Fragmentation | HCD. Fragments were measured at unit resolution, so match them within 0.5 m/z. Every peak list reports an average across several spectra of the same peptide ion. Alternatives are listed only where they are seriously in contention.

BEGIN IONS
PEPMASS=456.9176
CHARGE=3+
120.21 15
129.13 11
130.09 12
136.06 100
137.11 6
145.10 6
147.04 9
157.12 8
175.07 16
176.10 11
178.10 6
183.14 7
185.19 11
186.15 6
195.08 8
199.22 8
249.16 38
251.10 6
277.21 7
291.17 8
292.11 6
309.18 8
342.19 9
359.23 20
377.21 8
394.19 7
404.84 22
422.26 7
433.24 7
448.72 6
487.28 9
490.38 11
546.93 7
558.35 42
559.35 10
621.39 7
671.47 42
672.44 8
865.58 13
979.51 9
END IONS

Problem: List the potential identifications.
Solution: YLINGHLAQPSR, almost certain

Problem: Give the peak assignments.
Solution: 136.06 -> imm(Y) | 157.12 -> y1-H2O | 175.07 -> y1 | 249.16 -> a2 | 277.21 -> b2 | 342.19 -> y3-NH3 | 359.23 -> y3 | 404.84 -> y7^2 | 487.28 -> y4 | 490.38 -> y9^2 | 546.93 -> y10^2 | 558.35 -> y5 | 559.35 -> y5 iso1 | 671.47 -> y6 | 672.44 -> y6 iso1 | 865.58 -> y8 | 979.51 -> y9

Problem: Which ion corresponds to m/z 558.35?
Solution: You are looking at y5 at m/z 558.35, which corresponds to the last 5 residues (AQPSR), charge 1+.

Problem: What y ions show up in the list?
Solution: y1, y3, y4, y5, y6, y7, y8, y9 and y10.

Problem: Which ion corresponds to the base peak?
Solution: The signal at m/z 136.06 corresponds to imm(Y), namely the immonium ion of tyrosine.